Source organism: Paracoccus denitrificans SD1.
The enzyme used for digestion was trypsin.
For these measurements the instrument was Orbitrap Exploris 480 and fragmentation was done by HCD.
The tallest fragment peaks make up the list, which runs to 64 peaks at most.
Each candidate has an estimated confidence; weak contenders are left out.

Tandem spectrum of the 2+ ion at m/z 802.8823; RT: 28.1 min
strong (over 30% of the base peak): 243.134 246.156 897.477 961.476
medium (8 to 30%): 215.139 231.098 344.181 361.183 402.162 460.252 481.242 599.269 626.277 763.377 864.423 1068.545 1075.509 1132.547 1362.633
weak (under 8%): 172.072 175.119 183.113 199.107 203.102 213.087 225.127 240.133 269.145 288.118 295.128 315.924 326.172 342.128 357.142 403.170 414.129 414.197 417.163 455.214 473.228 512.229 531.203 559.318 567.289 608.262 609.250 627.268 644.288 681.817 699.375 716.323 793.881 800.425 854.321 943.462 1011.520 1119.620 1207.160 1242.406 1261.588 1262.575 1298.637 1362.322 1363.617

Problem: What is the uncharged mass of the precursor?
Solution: 1603.750 Da = 2 × (m/z − 1.00728).

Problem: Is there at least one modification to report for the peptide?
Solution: Yes: oxidation on M10.

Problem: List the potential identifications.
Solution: IETEGNPTGM(ox)VVDAR (firm)

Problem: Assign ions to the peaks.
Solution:
175.119	y1 +R
246.156	y2 +A
361.183	y3 +D
460.252	y4 +V
559.318	y5 +V
763.377	y7 +GM(ox)
864.423	y8 +T
961.476	y9 +P
481.242	y9++
1075.509	y10 +N
1132.547	y11 +G
1261.588	y12 +E
1362.633	y13 +T
681.817	y13++
243.134	b2 +IE
344.181	b3 +T
473.228	b4 +E
644.288	b6 +GN
699.375	y7-CH4SO
800.425	y8-CH4SO
897.477	y9-CH4SO
943.462	y9-H2O
1011.520	y10-CH4SO
1068.545	y11-CH4SO
1298.637	y13-CH4SO
225.127	b2-H2O
326.172	b3-H2O
455.214	b4-H2O
512.229	b5-H2O
626.277	b6-H2O
627.268	b6-NH3
215.139	a2
793.881	parent-H2O++
172.072	GN internal
199.107	PT internal
203.102	ET-CO internal
213.087	ET-H2O internal
231.098	ET internal
288.118	TEG internal
402.162	TEGN internal
417.163	ETEG internal

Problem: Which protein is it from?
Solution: Glycine oxidase (Pden_0041, A1AY14), residues 158 to 172.